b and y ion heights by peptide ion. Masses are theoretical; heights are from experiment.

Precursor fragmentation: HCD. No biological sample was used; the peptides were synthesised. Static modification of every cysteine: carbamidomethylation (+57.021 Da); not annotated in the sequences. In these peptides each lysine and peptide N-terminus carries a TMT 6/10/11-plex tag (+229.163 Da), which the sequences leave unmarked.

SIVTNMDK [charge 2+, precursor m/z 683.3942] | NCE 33
317.202 39 b1
376.276 100 y1
430.286 47 b2
491.303 16 y2
529.355 54 b3
622.343 14 y3
630.402 25 b4
736.386 24 y4
744.445 16 b5
837.434 56 y5
875.486 12 b6
936.502 44 y6
990.513 63 b7
1049.586 20 y7

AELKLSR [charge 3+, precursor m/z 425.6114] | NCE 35
175.119 77 y1
262.151 6 y2
301.207 11 b1
366.750 2 y4++
375.235 7 y3
423.292 31 y5++
430.250 33 b2
450.800 100 b4++
487.813 13 y6++
507.342 38 b5++
543.334 11 b3
550.858 55 b6++

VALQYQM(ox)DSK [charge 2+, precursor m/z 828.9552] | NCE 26
329.239 51 b1
376.276 12 y1
400.276 39 b2
463.308 100 y2
513.360 39 b3
578.335 12 y3
641.418 42 b4
664.840 2 y9++
725.370 8 y4
804.482 21 b5
853.429 14 y5
932.540 15 b6
1016.492 22 y6
1079.576 5 b7
1144.551 19 y7
1194.603 47 b8
1257.635 14 y8
1281.635 6 b9
1328.672 21 y9

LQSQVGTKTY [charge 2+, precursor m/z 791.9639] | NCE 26
343.254 87 b1
471.313 68 b2
558.345 25 b3
620.840 2 y9++
640.387 21 y3
650.903 93 b8++
686.403 55 b4
701.427 100 b9++
741.434 14 y4
785.472 65 b5
798.456 94 y5
842.493 12 b6
897.524 40 y6
943.541 13 b7
1025.583 14 y7
1112.615 45 y8
1240.673 48 y9